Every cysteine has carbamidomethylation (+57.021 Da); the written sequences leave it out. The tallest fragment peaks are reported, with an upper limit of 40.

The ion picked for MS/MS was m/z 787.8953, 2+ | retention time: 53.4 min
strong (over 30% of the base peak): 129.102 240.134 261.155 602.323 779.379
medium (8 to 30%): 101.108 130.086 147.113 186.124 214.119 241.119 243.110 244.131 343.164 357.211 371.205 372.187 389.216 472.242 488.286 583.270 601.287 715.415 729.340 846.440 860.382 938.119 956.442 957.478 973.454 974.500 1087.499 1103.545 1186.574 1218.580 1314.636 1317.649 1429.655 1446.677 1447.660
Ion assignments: 101.11 -> a1; 129.10 -> y1-H2O; 130.09 -> y1-NH3; 147.11 -> y1; 186.12 -> internal NV-CO; 214.12 -> internal NV; 240.13 -> b2-H2O; 241.12 -> b2-NH3; 243.11 -> internal QN; 244.13 -> y2-NH3; 261.16 -> y2; 357.21 -> b3; 371.21 -> y3-H2O; 372.19 -> y3-NH3; 389.22 -> y3; 472.24 -> b4; 488.29 -> y4; 583.27 -> b5-H2O; 601.29 -> b5; 602.32 -> y5; 715.42 -> y6; 729.34 -> b6; 779.38 -> p-NH3^2; 846.44 -> y7; 860.38 -> b7; 956.44 -> b8-NH3; 957.48 -> y8-NH3; 973.45 -> b8; 974.50 -> y8; 1087.50 -> b9; 1103.55 -> y9; 1186.57 -> b10; 1218.58 -> y10; 1314.64 -> b11; 1317.65 -> y11; 1429.66 -> y12-NH3; 1446.68 -> y12
Top candidate: KEVDEQMLNVQNK
Confidence: 99%
Elemental formula: C65H111N19O24S | Calculated monoisotopic mass: 1573.7770 Da | Intensity explained: 96% | Bond coverage: 12 of 12 | Measured neutral mass: 1573.776 Da | Termini: one end was not made by the enzyme

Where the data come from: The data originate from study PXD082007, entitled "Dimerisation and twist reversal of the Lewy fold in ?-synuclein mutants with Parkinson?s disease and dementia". Taxon: Homo sapiens. Proteolytic enzyme: trypsin. Fragmentation = HCD.